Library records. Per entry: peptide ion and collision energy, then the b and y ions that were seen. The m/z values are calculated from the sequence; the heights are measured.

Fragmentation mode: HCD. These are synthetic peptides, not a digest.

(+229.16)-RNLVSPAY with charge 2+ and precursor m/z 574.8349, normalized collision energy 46
182.081|87 <y1>
253.118|53 <y2>
350.171|30 <y3>
356.737|43 <b4++>
400.253|30 <b5++>
448.779|20 <b6++>
484.298|73 <b7++>
500.314|100 <b2>
613.398|97 <b3>
712.467|40 <b4>
799.499|30 <b5>

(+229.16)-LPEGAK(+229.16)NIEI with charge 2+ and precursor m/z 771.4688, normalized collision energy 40
343.254|100 <b1>
440.307|2 <b2>
527.837|5 <b6++>
569.350|10 <b3>
584.858|22 <b7++>
626.371|4 <b4>
641.400|6 <b8++>
697.408|6 <b5>
705.922|7 <b9++>
845.529|7 <y5>
916.567|3 <y6>
973.588|9 <y7>
1102.631|3 <y8>
1199.683|27 <y9>

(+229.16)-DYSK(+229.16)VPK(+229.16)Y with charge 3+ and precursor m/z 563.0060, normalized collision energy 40
182.081|2 <y1>
345.197|47 <b1>
476.779|39 <b4++>
508.260|12 <b2>
526.313|31 <b5++>
539.339|10 <y2>
546.863|3 <y5++>
574.839|2 <b6++>
590.379|12 <y6++>
595.292|8 <b3>
636.392|100 <y3>
671.910|25 <y7++>
735.460|14 <y4>
952.550|9 <b4>
1051.619|6 <b5>

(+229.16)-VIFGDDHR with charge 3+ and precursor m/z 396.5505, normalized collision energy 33
156.593|10 <y2++>
175.119|22 <y1>
214.106|12 <y3++>
271.620|6 <y4++>
300.130|7 <y5++>
312.178|76 <y2>
329.239|89 <b1>
373.664|4 <y6++>
427.205|14 <y3>
442.323|100 <b2>
542.232|9 <y4>
589.391|6 <b3>
599.253|34 <y5>
646.413|4 <b4>
746.322|7 <y6>
761.440|3 <b5>
876.466|1 <b6>

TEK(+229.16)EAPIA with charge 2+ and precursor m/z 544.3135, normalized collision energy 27
203.139|2 <y2>
231.098|3 <b2>
300.192|83 <y3>
359.203|4 <b4++>
371.229|5 <y4>
394.721|14 <b5++>
443.248|39 <b6++>
499.790|32 <b7++>
588.355|5 <b3>
717.398|13 <b4>
788.435|100 <b5>
857.529|4 <y6>

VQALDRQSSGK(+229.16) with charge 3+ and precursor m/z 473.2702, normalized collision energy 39
228.134|15 <b2>
376.276|12 <y1>
433.297|10 <y2>
446.264|17 <y6++>
503.778|9 <y7++>
520.329|9 <y3>
560.320|20 <y8++>
595.838|100 <y9++>
607.361|8 <y4>
659.867|14 <y10++>
735.420|4 <y5>

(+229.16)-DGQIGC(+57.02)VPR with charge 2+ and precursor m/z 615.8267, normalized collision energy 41
175.119|29 <y1>
272.172|46 <y2>
345.197|33 <b1>
371.240|9 <y3>
402.219|15 <b2>
530.277|91 <b3>
531.271|16 <y4>
588.292|20 <y5>
643.361|30 <b4>
700.383|55 <b5>
701.376|25 <y6>
829.435|5 <y7>
860.413|63 <b6>
886.456|100 <y8>
959.482|12 <b7>

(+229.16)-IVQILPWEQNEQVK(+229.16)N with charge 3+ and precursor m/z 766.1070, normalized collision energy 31
133.061|3 <y1>
343.254|7 <b1>
442.323|6 <b2>
490.319|40 <y2>
570.381|25 <b3>
589.387|18 <y3>
683.465|59 <b4>
717.446|18 <y4>
750.886|9 <y10++>
796.549|100 <b5>
846.488|12 <y5>
960.531|10 <y6>
1079.682|4 <b7>
1088.590|4 <y7>
1208.724|5 <b8>
1217.632|4 <y8>

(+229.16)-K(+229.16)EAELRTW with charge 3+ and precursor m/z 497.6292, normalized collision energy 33
205.097|19 <y1>
294.218|11 <b1++>
306.145|21 <y2>
358.739|35 <b2++>
394.258|14 <b3++>
458.779|100 <b4++>
462.246|3 <y3>
515.321|22 <b5++>
575.330|50 <y4>
704.373|4 <y5>
775.410|14 <y6>
904.452|8 <y7>

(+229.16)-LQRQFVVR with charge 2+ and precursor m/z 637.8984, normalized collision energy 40
175.119|100 <y1>
274.187|7 <y2>
343.254|14 <b1>
373.256|4 <y3>
378.240|8 <b4++>
451.774|14 <b5++>
466.775|3 <y7++>
471.313|11 <b2>
501.308|12 <b6++>
520.324|7 <y4>
550.843|9 <b7++>
627.414|9 <b3>
648.383|10 <y5>
755.473|4 <b4>
902.541|5 <b5>
932.542|2 <y7>
1001.609|12 <b6>

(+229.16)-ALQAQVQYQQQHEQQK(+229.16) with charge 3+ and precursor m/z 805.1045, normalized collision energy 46
301.207|51 <b1>
376.276|28 <y1>
414.291|52 <b2>
449.751|2 <y5++>
504.334|18 <y2>
542.350|100 <b3>
613.387|61 <b4>
632.393|17 <y3>
741.446|84 <b5>
761.435|17 <y4>
840.514|21 <b6>
898.494|6 <y5>
968.573|14 <b7>
1131.636|3 <b8>